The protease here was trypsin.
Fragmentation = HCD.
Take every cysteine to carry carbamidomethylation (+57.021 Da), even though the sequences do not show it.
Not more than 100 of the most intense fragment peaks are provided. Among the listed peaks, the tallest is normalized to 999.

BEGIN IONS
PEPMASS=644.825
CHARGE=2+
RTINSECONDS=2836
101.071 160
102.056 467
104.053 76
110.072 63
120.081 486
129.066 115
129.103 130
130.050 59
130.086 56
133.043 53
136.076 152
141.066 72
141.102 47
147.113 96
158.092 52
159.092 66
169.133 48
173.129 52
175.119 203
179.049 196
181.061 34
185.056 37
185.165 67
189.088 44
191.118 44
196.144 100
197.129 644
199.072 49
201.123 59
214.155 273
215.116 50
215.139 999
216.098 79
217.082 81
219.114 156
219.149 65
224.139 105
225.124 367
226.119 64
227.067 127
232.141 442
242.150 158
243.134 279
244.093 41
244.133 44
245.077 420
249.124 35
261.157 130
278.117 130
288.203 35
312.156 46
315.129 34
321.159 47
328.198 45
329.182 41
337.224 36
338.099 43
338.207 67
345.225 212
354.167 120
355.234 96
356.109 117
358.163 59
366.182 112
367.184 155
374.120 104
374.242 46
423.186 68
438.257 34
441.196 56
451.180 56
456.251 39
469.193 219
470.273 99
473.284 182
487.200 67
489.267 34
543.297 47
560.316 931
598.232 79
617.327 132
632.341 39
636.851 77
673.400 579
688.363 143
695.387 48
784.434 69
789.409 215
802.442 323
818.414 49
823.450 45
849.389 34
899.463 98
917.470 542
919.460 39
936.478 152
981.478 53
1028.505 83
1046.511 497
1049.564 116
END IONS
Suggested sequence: ELEDELSQIGR (99%)
Modified residues: none
Theoretical neutral mass: 1287.6307 Da
Cleavages seen: 9 of 10
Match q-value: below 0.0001
Observed mass: 1287.635 Da
Order not fixed by the main ion series: E1-L2
What each peak is: y1 (175.119), y2 (232.141), y3 (345.225), y4 (473.284), y5 (560.316), y6 (673.400), y7 (802.442), y8 (917.470), y9 (1046.511), b2 (243.134), b4 (487.200), y1-NH3 (158.092), y2-NH3 (215.116), y3-NH3 (328.198), y7-H2O (784.434), y8-H2O (899.463), y9-H2O (1028.505), b2-H2O (225.124), b3-H2O (354.167), b4-H2O (469.193), b5-H2O (598.232), a1 (102.056), a2 (215.139), int. LS-CO (173.129), int. LS (201.123), int. QI-CO (214.155), int. SQ (216.098), int. ED-CO (217.082), int. ED-H2O (227.067), int. QI (242.150), int. ED (245.077), int. LSQ (329.182), int. EDE-H2O (356.109), int. LED (358.163), int. EDE (374.120), imm(Q) (101.071)